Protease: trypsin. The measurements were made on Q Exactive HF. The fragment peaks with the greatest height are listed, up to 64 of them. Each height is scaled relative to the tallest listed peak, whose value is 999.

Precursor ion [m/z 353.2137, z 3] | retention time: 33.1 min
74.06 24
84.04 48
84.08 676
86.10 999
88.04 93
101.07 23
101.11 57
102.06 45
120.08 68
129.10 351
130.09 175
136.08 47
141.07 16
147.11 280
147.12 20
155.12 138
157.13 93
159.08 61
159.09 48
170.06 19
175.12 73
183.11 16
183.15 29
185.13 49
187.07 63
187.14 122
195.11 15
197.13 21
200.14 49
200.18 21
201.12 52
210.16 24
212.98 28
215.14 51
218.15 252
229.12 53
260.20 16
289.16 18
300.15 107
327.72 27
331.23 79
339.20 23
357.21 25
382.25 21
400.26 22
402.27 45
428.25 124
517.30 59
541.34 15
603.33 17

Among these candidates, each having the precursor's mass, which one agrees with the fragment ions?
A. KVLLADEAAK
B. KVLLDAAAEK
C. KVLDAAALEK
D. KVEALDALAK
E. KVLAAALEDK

D, sequence KVEALDALAK. b and y ions matched in the spectrum: 3 for A, 2 for B, 2 for C, 9 for D and 2 for E.

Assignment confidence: firm, 99%
Explained peaks: y1++ = 74.06, imm(E-H2O) = 84.04, imm(K-NH3) = 84.08, imm(L/I) = 86.10, imm(D) = 88.04, a1+ = 101.11, imm(E) = 102.06, y1-H2O+ = 129.10, y1-NH3+ = 130.09, y1+ = 147.11, int. AL-CO = 157.13, int. DA-CO = 159.08, int. AL = 185.13, int. DA = 187.07, y2-H2O+ = 200.14, a2+ = 200.18, y2-NH3+ = 201.12, b2-H2O+ = 210.16, y2+ = 218.15, int. VE = 229.12, int. VEA = 300.15, y3+ = 331.23, b3-H2O+ = 339.20, b3+ = 357.21, a4+ = 400.26, y4+ = 402.27, b4+ = 428.25, y5+ = 517.30, b5+ = 541.34